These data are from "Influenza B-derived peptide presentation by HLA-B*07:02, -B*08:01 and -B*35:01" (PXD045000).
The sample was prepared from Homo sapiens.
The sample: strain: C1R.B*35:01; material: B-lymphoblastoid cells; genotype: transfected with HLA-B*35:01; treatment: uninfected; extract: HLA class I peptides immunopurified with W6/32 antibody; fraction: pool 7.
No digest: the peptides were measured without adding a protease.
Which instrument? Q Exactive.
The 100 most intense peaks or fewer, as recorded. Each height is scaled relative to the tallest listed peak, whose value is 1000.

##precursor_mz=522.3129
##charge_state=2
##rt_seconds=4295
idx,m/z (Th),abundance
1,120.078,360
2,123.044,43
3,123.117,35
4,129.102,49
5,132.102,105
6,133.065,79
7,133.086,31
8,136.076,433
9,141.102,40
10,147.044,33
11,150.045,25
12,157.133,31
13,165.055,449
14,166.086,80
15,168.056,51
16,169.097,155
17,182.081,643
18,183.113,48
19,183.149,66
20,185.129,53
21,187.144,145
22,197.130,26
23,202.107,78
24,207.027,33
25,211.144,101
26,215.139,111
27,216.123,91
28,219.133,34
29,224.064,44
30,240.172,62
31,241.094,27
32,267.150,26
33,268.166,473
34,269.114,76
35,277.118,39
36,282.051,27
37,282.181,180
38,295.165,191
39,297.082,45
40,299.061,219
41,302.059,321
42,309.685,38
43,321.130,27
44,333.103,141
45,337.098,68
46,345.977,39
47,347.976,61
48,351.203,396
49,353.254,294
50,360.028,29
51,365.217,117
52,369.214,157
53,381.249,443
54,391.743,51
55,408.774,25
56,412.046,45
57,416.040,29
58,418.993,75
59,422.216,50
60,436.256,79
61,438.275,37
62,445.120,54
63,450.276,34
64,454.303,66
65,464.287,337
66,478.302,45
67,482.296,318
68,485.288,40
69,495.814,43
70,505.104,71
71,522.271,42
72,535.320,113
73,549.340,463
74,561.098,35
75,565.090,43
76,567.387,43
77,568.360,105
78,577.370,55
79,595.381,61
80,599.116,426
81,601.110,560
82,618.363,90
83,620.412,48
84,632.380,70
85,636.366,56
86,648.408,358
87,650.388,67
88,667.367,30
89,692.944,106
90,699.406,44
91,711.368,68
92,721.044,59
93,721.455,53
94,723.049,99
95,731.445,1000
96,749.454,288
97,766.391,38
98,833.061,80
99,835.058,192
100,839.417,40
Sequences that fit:
#1 LPAVPAVTLY 99%
Elemental formula: C51H82N10O13; Monoisotopic mass: 1042.6063 Da; Precursor error: +4.8 ppm; Matched intensity: 45%; Bond coverage: 8 of 9; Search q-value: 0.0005; Measured neutral mass: 1042.611 Da
Interpreted peaks: y1 at 182.08; y2 at 295.17; b2 at 211.14; b3 at 282.18; b4 at 381.25; b5 at 478.30; b6 at 549.34; b7 at 648.41; b8 at 749.45; b8-H2O at 731.45; a2 at 183.15; a4 at 353.25; a7 at 620.41; a8 at 721.46; internal PAV at 268.17; internal PAVP at 365.22; internal PAVT at 369.21; internal PAVPA at 436.26; internal PAVTL at 482.30; internal PAVPAV at 535.32; immonium Y at 136.08